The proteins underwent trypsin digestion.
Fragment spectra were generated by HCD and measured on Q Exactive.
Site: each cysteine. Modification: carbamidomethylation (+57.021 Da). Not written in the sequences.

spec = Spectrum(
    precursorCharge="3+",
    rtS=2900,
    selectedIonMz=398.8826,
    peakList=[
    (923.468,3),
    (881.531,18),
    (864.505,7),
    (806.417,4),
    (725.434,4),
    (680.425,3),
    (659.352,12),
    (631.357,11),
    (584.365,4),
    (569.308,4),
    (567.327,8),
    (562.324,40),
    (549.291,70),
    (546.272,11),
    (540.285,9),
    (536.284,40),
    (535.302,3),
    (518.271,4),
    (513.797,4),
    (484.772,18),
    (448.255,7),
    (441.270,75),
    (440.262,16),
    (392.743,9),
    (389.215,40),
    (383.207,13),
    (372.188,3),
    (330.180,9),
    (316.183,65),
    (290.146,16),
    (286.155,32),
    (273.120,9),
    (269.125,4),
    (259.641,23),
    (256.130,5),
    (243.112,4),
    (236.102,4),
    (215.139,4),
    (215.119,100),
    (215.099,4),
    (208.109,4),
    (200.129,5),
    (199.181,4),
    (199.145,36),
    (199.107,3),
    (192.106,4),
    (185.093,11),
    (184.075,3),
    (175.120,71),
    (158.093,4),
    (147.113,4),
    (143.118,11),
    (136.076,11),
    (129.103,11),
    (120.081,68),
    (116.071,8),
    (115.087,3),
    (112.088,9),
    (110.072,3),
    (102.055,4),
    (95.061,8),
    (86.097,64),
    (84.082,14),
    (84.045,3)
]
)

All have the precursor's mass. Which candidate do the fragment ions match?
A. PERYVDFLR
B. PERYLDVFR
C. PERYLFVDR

Which one? C, PERYLFVDR. The b and y ions that match come to 6 for A, 9 for B and 12 for C.

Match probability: 99%
Peaks accounted for: {"y1": 175.120, "y2": 290.146, "y3": 389.215, "y4": 536.284, "y7²⁺": 484.772, "y8²⁺": 549.291, "b3": 383.207, "b3²⁺": 192.106, "b4": 546.272, "b5": 659.352, "b5²⁺": 330.180, "b6": 806.417, "y1-NH3": 158.093, "y2-NH3": 273.120, "y3-NH3": 372.188, "y4-H2O": 518.271, "y4-H2O²⁺": 259.641, "y5-H2O": 631.357, "y5-H2O²⁺": 316.183, "y8-H2O²⁺": 540.285, "a2": 199.107, "immonium E-H2O": 84.045, "immonium L/I": 86.097, "immonium E": 102.055, "immonium R-NH3": 112.088, "immonium F": 120.081, "immonium Y": 136.076}